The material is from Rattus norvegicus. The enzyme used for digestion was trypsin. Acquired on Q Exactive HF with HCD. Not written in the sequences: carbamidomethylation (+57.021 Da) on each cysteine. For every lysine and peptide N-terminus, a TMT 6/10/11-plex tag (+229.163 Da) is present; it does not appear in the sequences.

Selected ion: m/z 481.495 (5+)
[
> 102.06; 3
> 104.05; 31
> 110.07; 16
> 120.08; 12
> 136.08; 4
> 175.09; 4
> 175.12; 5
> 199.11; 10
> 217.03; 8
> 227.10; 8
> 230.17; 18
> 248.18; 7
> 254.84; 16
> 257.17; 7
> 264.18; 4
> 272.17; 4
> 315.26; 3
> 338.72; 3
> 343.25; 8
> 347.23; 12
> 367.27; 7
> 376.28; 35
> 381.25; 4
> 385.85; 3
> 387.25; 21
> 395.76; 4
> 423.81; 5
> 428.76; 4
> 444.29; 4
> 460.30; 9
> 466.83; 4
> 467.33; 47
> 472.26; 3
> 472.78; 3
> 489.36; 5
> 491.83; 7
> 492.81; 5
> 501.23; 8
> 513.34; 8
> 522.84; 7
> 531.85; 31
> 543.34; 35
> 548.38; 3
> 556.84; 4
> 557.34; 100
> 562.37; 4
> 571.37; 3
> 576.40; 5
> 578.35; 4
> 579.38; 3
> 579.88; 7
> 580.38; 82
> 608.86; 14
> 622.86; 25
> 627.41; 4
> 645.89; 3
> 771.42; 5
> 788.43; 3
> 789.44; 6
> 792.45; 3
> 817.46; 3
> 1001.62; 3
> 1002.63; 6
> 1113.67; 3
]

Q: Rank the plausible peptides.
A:
1. LPRPPPPEMPESLKK, 99%

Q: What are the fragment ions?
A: imm E at 102.06, imm M at 104.05, int. PE-CO at 199.11, int. PE at 227.10, cleaved tag at 230.17, a1 at 315.26, b4-NH3^2+ at 338.72, b1 at 343.25, b4^2+ at 347.23, y2^2+ at 367.27, y1 at 376.28, y6^3+ at 387.25, b5^2+ at 395.76, y3^2+ at 423.81, b6^2+ at 444.29, y4^2+ at 467.33, b7^2+ at 492.81, y5-H2O^2+ at 522.84, y5^2+ at 531.85, b8^2+ at 557.34, y6-H2O^2+ at 571.37, b3-NH3 at 579.38, y6^2+ at 580.38, b9^2+ at 622.86, y7^2+ at 645.89, b8 at 1113.67

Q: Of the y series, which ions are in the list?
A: y1, y2, y3, y4, y5, y6 and y7.

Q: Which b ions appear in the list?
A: b1, b4, b5, b6, b7, b8 and b9.

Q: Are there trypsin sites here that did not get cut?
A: Yes, 1; the enzyme did not cut after K14.